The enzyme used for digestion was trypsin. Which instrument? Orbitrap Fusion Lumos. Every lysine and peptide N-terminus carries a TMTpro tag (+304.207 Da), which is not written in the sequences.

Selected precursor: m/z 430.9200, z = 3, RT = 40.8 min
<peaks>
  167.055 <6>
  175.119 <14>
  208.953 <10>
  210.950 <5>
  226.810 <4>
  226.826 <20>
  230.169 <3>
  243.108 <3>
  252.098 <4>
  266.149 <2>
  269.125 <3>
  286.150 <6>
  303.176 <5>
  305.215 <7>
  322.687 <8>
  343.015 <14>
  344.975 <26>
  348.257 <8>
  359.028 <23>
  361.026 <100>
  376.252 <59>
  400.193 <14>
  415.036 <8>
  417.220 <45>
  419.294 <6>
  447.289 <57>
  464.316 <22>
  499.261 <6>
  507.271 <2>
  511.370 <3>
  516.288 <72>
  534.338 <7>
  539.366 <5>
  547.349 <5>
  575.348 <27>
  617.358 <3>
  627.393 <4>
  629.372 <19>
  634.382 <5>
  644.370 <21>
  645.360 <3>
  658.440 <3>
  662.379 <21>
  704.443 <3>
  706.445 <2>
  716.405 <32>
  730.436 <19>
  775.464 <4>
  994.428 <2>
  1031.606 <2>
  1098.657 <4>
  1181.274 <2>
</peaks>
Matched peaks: 175.119 (y1 +R); 303.176 (y2 +Q); 417.220 (y3 +N); 516.288 (y4 +V); 629.372 (y5 +L); 716.405 (y6 +S); 376.252 (b1 +A); 447.289 (b2 +A); 575.348 (b3 +Q); 662.379 (b4 +S); 775.464 (b5 +L); 286.150 (y2-NH3); 400.193 (y3-NH3); 499.261 (y4-NH3); 644.370 (b4-H2O); 348.257 (a1); 419.294 (a2); 547.349 (a3); 634.382 (a4); 243.108 (internal NQ); 305.215 (cleaved tag)
Candidate sequences:
1) AAQSLVNQR 99%
Share of listed intensity explained: 58% | Bond coverage: 8 of 8 | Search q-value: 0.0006